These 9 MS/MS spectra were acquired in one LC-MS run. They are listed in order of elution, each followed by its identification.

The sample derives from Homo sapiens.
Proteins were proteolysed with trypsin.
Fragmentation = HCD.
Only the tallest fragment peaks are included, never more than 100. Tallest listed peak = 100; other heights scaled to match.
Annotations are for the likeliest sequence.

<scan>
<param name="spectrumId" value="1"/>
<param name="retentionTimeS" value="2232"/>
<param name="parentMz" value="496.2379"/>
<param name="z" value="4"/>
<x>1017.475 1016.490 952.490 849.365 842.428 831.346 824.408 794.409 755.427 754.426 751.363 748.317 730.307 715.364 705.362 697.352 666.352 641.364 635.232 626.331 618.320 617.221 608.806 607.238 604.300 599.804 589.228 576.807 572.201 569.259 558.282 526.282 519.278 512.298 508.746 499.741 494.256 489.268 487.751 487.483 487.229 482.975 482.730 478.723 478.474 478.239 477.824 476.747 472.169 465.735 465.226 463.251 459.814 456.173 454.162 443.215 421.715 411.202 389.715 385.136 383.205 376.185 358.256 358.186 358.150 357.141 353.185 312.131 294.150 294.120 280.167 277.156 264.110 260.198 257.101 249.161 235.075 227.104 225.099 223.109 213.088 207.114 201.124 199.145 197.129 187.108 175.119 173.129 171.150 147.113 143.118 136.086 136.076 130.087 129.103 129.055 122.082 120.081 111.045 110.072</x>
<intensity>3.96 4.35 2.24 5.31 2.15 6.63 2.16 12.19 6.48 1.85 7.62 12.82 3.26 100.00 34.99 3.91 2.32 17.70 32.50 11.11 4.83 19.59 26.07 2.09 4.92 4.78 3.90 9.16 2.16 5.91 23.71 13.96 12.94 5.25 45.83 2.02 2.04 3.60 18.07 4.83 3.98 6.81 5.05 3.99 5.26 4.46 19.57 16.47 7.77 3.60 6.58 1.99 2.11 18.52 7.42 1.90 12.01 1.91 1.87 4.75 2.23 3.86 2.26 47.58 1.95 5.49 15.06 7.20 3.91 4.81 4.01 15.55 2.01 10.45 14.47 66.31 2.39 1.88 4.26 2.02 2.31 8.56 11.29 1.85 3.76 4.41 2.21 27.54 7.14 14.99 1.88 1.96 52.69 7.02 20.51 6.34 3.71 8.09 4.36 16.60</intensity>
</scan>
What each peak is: 147.113 is y1 +K, 294.150 is y2 +M(+15.99), 705.362 is y6, 353.185 is y6++, 842.428 is y7 +H, 421.715 is y7++, 465.226 is y8++ +S, 1016.490 is y9 +S, 508.746 is y9++, 558.282 is y10++ +V, 608.806 is y11++ +T, 129.103 is y1-H2O, 130.087 is y1-NH3, 641.364 is y6-CH4SO, 824.408 is y7-H2O, 389.715 is y7-CH4SO++, 952.490 is y9-CH4SO, 476.747 is y9-CH4SO++, 499.741 is y9-H2O++, 526.282 is y10-CH4SO++, 576.807 is y11-CH4SO++, 599.804 is y11-H2O++, 385.136 is b4-H2O, 472.169 is b5-H2O, 635.232 is b6-H2O, 748.317 is b7-H2O, 849.365 is b8-H2O, 294.120 is internal SSH-H2O, 312.131 is internal SSH, 411.202 is internal VSSH, 110.072 is immonium H, 136.076 is immonium Y
Sequence: DGTESYLTVSSHPNSLM(+15.99)K (very strong)
Theoretical neutral mass: 1980.9099 Da; Order not fixed by the main ion series: D1-L7, P13-L16

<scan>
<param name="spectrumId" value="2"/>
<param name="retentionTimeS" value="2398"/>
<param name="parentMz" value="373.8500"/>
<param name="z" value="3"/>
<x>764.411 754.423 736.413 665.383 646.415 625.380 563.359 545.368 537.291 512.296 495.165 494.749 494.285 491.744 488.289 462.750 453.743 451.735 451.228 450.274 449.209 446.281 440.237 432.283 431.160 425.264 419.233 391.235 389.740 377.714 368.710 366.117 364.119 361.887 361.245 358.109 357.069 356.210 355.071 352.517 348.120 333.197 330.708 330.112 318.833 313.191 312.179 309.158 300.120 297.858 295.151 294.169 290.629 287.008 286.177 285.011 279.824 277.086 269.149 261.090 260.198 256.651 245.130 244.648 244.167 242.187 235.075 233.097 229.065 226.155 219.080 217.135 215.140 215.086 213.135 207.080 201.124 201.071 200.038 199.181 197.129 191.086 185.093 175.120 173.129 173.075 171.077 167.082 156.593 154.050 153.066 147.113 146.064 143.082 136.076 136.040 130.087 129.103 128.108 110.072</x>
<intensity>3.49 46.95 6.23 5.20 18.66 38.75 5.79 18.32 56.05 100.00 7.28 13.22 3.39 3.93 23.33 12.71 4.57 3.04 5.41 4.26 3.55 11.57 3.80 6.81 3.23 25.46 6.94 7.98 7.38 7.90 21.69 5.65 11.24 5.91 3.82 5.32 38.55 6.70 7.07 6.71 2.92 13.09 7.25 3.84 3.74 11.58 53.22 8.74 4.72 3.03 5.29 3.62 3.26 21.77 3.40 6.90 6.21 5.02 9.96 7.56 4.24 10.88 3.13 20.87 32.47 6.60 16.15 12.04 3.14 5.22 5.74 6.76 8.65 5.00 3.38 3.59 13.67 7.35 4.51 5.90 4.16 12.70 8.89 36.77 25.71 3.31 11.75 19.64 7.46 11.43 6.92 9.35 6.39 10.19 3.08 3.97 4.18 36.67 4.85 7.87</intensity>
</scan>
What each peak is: 175.120 is y1 +R, 312.179 is y2 +H, 156.593 is y2++, 425.264 is y3 +I, 213.135 is y3++, 512.296 is y4 +S, 256.651 is y4++, 625.380 is y5 +I, 313.191 is y5++, 754.423 is y6 +E, 377.714 is y6++, 494.749 is y8++ +SM(+15.99), 219.080 is b2 +MS, 366.117 is b3 +M(+15.99), 495.165 is b4 +E, 294.169 is y2-H2O, 295.151 is y2-NH3, 494.285 is y4-H2O, 736.413 is y6-H2O, 368.710 is y6-H2O++, 462.750 is y8-CH4SO++, 201.071 is b2-H2O, 431.160 is b4-CH4SO, 191.086 is a2, 352.517 is parent-CH4SO+++, 364.119 is internal SM(+15.99)E, 110.072 is immonium H
Sequence: MSM(+15.99)EISIHR (very strong)
Theoretical neutral mass: 1118.5213 Da; Order not fixed by the main ion series: none

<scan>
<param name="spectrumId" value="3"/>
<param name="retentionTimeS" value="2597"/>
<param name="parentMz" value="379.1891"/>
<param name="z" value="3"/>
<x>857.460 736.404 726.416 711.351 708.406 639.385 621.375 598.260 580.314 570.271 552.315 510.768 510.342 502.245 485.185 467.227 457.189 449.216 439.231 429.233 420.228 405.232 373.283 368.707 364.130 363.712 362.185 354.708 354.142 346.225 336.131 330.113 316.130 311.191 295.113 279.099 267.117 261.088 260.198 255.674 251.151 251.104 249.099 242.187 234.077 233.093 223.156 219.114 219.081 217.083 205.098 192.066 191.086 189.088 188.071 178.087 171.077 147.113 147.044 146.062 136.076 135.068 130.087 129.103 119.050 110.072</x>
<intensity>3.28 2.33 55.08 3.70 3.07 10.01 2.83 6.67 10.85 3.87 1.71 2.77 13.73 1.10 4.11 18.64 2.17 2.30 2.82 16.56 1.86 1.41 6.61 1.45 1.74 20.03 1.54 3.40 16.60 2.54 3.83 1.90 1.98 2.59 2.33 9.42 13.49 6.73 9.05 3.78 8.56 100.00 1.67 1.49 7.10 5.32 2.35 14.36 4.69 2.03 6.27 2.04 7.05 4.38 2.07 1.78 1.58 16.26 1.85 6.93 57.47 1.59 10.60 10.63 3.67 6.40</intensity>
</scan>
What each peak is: 147.113 is y1 +K, 260.198 is y2 +L, 373.283 is y3 +L, 510.342 is y4 +H, 255.674 is y4++, 639.385 is y5 +E, 726.416 is y6 +S, 363.712 is y6++, 857.460 is y7 +M, 429.233 is y7++, 510.768 is y8++ +Y, 279.099 is b2 +N(+0.98)Y, 129.103 is y1-H2O, 130.087 is y1-NH3, 242.187 is y2-H2O, 621.375 is y5-H2O, 311.191 is y5-H2O++, 708.406 is y6-H2O, 354.708 is y6-H2O++, 420.228 is y7-H2O++, 261.088 is b2-H2O, 251.104 is a2, 189.088 is internal SE-CO, 191.086 is internal MS-CO, 217.083 is internal SE, 219.081 is internal MS, 223.156 is internal HL-CO, 251.151 is internal HL, 267.117 is internal YM-CO, 295.113 is internal YM, 336.131 is internal SEH-H2O, 354.142 is internal SEH, 467.227 is internal SEHL, 485.185 is internal MSEH, 110.072 is immonium H, 136.076 is immonium Y
Sequence: N(+0.98)YMSEHLLK (very strong)
Theoretical neutral mass: 1134.5379 Da; Order not fixed by the main ion series: none

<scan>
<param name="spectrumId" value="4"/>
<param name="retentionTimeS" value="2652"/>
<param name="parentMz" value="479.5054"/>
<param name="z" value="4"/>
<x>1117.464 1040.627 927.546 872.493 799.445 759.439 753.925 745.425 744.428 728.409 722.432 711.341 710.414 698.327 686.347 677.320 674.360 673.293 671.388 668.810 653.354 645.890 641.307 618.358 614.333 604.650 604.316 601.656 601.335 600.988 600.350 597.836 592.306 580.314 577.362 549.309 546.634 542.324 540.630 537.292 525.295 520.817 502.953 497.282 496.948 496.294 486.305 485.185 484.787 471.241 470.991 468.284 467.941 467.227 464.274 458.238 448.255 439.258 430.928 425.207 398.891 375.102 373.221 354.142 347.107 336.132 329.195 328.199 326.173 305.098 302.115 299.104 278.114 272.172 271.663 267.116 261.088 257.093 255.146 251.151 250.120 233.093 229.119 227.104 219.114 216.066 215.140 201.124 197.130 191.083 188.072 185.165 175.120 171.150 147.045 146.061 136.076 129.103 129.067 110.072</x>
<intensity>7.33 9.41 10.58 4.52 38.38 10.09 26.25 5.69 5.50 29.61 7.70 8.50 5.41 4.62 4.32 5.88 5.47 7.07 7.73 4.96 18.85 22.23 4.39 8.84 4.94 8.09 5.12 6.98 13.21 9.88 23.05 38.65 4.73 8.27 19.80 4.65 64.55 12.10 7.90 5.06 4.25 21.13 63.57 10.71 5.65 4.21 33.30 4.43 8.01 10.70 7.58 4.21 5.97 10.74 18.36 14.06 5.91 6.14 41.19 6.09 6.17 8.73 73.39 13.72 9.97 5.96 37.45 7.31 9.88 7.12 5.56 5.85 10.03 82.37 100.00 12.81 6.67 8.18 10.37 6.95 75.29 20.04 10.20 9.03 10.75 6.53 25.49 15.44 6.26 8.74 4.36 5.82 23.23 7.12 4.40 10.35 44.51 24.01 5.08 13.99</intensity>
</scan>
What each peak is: 175.120 is y1 +R, 272.172 is y2 +P, 373.221 is y3 +T, 486.305 is y4 +I, 600.350 is y5 +N, 671.388 is y6 +A, 728.409 is y7 +G, 799.445 is y8 +A, 927.546 is y9 +K, 464.274 is y9++, 1040.627 is y10 +L, 520.817 is y10++, 577.362 is y11++ +L, 645.890 is y12++ +H, 430.928 is y12+++, 710.414 is y13++ +E, 753.925 is y14++ +S, 502.953 is y14+++, 546.634 is y15+++ +M, 600.988 is y16+++ +Y, 278.114 is b2 +NY, 255.146 is y2-NH3, 261.088 is b2-NH3, 250.120 is a2, 129.067 is internal AG, 197.130 is internal IT-H2O, 215.140 is internal IT, 251.151 is internal HL, 328.199 is internal KAGA, 336.132 is internal SEH-H2O, 354.142 is internal SEH, 467.227 is internal SEHL, 485.185 is internal MSEH, 110.072 is immonium H, 136.076 is immonium Y
Sequence: NYMSEHLLKAGANITPR (very strong)
Theoretical neutral mass: 1913.9782 Da; Order not fixed by the main ion series: none

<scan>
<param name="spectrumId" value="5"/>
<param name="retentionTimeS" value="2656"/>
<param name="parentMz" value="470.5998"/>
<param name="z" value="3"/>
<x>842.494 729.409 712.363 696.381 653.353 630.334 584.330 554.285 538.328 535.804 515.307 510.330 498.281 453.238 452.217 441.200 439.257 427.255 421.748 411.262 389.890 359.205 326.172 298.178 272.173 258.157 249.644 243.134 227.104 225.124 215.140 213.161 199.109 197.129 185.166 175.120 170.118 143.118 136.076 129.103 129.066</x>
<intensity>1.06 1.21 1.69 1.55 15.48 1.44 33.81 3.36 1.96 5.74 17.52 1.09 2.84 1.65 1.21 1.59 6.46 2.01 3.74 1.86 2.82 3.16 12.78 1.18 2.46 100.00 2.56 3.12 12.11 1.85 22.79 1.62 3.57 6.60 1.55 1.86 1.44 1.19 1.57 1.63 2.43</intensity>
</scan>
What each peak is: 175.120 is y1 +R, 515.307 is y4 +PRS, 258.157 is y4++, 630.334 is y5 +D, 729.409 is y6 +V, 842.494 is y7 +L, 421.748 is y7++, 535.804 is y9++ +EV, 584.330 is y10++ +P, 389.890 is y10+++, 243.134 is b2 +EI, 498.281 is y4-NH3, 249.644 is y4-NH3++, 225.124 is b2-H2O, 215.140 is a2, 185.166 is internal VL-CO, 199.109 is internal PE-CO, 213.161 is internal VL, 227.104 is internal PE, 326.172 is internal PEV, 427.255 is internal VLVD, 439.257 is internal IPEV, 538.328 is internal PEVLV, 653.353 is internal PEVLVD
Sequence: EIPEVLVDPRSR (very strong)
Theoretical neutral mass: 1408.7674 Da; Order not fixed by the main ion series: E1-I2, E4-V5, P9-S11

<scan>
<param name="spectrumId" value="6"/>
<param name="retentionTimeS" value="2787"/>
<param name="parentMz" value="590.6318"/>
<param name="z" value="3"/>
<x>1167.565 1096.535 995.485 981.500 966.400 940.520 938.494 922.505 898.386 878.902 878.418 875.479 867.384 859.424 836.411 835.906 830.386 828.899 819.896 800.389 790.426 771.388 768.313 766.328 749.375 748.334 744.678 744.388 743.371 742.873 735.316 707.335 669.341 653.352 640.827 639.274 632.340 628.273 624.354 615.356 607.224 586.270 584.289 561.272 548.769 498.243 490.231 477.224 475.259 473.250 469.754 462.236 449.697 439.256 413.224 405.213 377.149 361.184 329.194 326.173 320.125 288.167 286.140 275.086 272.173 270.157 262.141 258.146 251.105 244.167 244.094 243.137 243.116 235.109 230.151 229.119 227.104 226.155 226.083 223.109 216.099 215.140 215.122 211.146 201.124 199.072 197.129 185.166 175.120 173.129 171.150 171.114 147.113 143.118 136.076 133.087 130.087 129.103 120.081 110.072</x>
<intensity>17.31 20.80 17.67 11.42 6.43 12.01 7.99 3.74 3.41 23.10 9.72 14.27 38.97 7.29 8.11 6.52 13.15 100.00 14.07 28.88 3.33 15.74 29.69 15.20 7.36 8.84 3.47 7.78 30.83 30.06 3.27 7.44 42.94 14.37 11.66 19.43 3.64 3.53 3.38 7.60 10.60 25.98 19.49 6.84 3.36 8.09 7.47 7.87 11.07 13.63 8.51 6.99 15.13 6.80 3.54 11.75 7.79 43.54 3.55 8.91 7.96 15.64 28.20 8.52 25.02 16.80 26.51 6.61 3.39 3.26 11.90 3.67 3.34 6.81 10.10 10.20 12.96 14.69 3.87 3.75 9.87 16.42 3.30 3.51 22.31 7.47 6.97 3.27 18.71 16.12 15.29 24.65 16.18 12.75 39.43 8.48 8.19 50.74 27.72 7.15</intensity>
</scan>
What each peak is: 175.120 is y1 +R, 361.184 is y3 +GE, 639.274 is y5 +YD, 768.313 is y6 +E, 867.384 is y7 +V, 995.485 is y8 +K, 498.243 is y8++, 1096.535 is y9 +T, 548.769 is y9++, 1167.565 is y10 +A, 584.289 is y10++, 640.827 is y11++ +L, 669.341 is y12++ +G, 742.873 is y13++ +F, 800.389 is y14++ +D, 828.899 is y15++ +G, 171.114 is b2 +IG, 286.140 is b3 +D, 490.231 is b5 +FG, 819.896 is y15-H2O++, 143.118 is a2, 258.146 is a3, 462.236 is a5, 201.124 is internal VE-CO, 229.119 is internal VE, 230.151 is internal TK, 320.125 is internal GDF, 377.149 is internal GDFG, 120.081 is immonium F, 136.076 is immonium Y, 743.371 is y13++ isotope
Sequence: IGDFGLATKVEYDGER (very strong)
Theoretical neutral mass: 1768.8632 Da; Order not fixed by the main ion series: Y12-D13, G14-E15

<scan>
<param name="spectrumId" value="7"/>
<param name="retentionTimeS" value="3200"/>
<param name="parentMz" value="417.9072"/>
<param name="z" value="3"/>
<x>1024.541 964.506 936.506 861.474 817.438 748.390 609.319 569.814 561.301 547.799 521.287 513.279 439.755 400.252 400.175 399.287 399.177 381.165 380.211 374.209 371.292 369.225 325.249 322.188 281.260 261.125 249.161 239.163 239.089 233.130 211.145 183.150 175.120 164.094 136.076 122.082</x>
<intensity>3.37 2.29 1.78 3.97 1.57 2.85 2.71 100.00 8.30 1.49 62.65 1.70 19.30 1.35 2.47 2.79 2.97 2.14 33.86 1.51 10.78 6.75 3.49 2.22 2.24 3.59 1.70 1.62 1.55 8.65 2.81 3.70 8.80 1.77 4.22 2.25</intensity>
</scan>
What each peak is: 175.120 is y1 +R, 322.188 is y2 +F, 609.319 is y4 +TW, 439.755 is y6++ +LR, 521.287 is y7++ +Y, 569.814 is y8++ +P, 380.211 is y8+++, 211.145 is b2 +LP, 374.209 is b3 +Y, 748.390 is y5-NH3, 861.474 is y6-NH3, 1024.541 is y7-NH3, 561.301 is y8-NH3++, 183.150 is a2, 233.130 is internal PY-CO, 261.125 is internal PY, 817.438 is internal PYLRTW, 136.076 is immonium Y
Sequence: LPYLRTWFR (very strong)
Theoretical neutral mass: 1250.6924 Da; Order not fixed by the main ion series: L4-R5, T6-W7

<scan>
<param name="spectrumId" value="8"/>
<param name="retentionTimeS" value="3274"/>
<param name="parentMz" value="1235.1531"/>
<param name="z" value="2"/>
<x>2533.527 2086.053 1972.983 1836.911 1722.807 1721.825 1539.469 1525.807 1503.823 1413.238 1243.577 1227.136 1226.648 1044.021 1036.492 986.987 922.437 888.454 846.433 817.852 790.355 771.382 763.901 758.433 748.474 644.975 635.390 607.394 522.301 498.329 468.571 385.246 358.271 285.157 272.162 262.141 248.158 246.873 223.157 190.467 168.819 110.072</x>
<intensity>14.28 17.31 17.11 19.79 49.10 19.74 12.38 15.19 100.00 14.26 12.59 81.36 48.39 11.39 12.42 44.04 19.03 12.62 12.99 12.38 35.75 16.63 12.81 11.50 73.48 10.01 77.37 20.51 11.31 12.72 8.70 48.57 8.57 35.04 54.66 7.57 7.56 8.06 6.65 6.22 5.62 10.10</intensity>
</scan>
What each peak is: 248.158 is y2 +TK, 922.437 is y7, 1036.492 is y8 +N, 1721.825 is y15, 272.162 is b3 +SAI, 385.246 is b4 +I, 498.329 is b5 +L, 635.390 is b6 +H, 748.474 is b7 +L, 607.394 is a6, 1226.648 is parent-NH3++, 110.072 is immonium H
Sequence: SAIILHLSNGSVQINFFQDHTK (strong)
Theoretical neutral mass: 2468.2812 Da; Order not fixed by the main ion series: S1-I3, S8-I14, F16-H20, T21-K22

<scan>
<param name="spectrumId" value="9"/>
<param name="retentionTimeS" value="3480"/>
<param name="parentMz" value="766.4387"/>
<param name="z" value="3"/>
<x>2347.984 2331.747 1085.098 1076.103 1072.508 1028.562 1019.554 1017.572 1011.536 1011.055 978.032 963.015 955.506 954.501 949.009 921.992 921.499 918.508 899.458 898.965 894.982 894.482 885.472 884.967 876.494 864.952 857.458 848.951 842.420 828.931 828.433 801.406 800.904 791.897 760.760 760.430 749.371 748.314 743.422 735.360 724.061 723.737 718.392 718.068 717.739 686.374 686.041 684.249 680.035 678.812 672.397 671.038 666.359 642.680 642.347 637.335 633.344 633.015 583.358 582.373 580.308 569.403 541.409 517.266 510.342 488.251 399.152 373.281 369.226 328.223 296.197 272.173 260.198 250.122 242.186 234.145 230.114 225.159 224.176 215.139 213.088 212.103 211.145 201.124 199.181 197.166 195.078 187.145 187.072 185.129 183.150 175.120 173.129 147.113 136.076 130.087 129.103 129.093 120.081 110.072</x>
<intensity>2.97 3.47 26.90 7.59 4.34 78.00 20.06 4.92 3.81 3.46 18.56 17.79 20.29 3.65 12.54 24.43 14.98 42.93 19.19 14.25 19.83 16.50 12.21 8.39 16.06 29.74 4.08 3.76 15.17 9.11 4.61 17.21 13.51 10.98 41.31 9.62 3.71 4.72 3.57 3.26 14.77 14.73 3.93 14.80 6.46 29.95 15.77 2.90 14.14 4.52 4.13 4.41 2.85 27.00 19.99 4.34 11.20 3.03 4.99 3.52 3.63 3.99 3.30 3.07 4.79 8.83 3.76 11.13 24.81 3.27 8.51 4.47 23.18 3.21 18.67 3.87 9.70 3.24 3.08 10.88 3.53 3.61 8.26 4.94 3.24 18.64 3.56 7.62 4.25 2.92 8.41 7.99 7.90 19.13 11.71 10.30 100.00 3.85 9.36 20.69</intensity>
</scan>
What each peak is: 147.113 is y1 +K, 260.198 is y2 +L, 373.281 is y3 +L, 187.145 is y3++, 510.342 is y4 +H, 857.458 is y7 +MSE, 800.904 is y12++, 864.952 is y13++ +K, 921.499 is y14++ +L, 978.032 is y15++ +L, 1028.562 is y16++ +T, 686.041 is y16+++, 1085.098 is y17++ +I, 723.737 is y17+++, 242.186 is b2 +KI, 569.403 is b5 +TLL, 582.373 is b9++, 894.482 is b14++, 963.015 is b15++ +H, 1019.554 is b16++ +L, 1076.103 is b17++ +L, 129.103 is y1-H2O, 130.087 is y1-NH3, 791.897 is y12-H2O++, 224.176 is b2-H2O, 225.159 is b2-NH3, 885.472 is b14-H2O++, 954.501 is b15-NH3++, 541.409 is a5, 760.430 is parent-H2O+++, 760.760 is parent-NH3+++, 328.223 is internal ITL, 110.072 is immonium H, 120.081 is immonium F, 136.076 is immonium Y, 686.374 is y16+++ isotope, 801.406 is y12++ isotope, 894.982 is b14++ isotope
Sequence: KITLLKYFRNYMSEHLLK (very strong)
Theoretical neutral mass: 2296.2766 Da; Order not fixed by the main ion series: Y7-R9, N10-Y11, M12-E14